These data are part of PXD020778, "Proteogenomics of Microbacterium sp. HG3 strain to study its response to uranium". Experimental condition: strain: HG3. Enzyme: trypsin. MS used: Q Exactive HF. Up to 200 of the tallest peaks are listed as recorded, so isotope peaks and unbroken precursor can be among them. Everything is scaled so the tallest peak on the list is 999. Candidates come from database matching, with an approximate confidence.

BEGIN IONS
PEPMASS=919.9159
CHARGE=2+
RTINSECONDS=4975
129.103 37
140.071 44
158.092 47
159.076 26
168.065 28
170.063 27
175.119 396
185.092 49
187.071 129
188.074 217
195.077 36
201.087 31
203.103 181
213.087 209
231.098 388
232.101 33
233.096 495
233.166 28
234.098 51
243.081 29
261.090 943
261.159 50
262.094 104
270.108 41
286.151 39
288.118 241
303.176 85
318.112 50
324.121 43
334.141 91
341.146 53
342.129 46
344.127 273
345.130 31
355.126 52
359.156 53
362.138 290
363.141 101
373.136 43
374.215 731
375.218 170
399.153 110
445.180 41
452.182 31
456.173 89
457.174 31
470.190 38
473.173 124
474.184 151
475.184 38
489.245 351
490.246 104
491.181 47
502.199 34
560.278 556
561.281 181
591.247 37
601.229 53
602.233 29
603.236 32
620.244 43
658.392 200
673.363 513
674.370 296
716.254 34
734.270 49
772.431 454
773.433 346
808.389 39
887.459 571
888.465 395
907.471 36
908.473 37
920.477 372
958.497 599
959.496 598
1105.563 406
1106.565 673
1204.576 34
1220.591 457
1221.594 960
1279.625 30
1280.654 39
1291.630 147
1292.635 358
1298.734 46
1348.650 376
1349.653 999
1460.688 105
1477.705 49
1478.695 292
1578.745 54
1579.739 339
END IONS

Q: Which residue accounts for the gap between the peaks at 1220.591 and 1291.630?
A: Difference 71.039, in line with alanine (A) (residue mass 71.037).

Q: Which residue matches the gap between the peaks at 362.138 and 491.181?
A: Difference 129.043, in line with glutamate (E) (residue mass 129.043).

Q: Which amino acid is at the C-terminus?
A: Residue: arginine (R).

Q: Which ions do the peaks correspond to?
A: 158.092 = y(1)-NH3 | 159.076 = int(EG-CO) | 175.119 = y(1) | 187.071 = int(EG) | 203.103 = int(ET-CO) | 213.087 = int(ET-H2O) | 231.098 = int(ET) | 232.101 = int(ET) M+1 | 233.096 = a(2) | 234.098 = a(2) M+1 | 243.081 = b(2)-H2O | 261.090 = b(2) | 262.094 = b(2) M+1 | 270.108 = int(TEG-H2O) | 286.151 = y(2)-NH3 | 288.118 = int(TEG) | 303.176 = y(2) | 334.141 = a(3) | 344.127 = b(3)-H2O | 345.130 = b(3)-H2O M+1 | 359.156 = int(TEGA) | 362.138 = b(3) | 363.141 = b(3) M+1 | 373.136 = int(EGAD) | 374.215 = y(3) | 375.218 = y(3) M+1 | 473.173 = b(4)-H2O | 489.245 = y(4) | 490.246 = y(4) M+1 | 491.181 = b(4) | 560.278 = y(5) | 561.281 = y(5) M+1 | 601.229 = b(6)-H2O | 602.233 = b(6)-H2O M+1 | 673.363 = y(6) | 674.370 = y(6) M+1 | 716.254 = b(7)-H2O | 734.270 = b(7) | 772.431 = y(7) | 773.433 = y(7) M+1 | 887.459 = y(8) | 888.465 = y(8) M+1 | 958.497 = y(9) | 959.496 = y(9) M+1 | 1105.563 = y(10) | 1220.591 = y(11) | 1291.630 = y(12) | 1348.650 = y(13) | 1477.705 = y(14) | 1578.745 = y(15)

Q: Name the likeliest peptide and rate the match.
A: METEGADFADVLADAQR
Est. probability: 0.99

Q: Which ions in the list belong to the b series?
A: b2, b3, b4 and b7.

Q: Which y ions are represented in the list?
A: y1, y2, y3, y4, y5, y6, y7, y8, y9, y10, y11, y12, y13, y14 and y15.

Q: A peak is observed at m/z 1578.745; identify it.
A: The signal at m/z 1578.745 is annotated y(15): the last 15 residues (TEGADFADVLADAQR), charge 1+.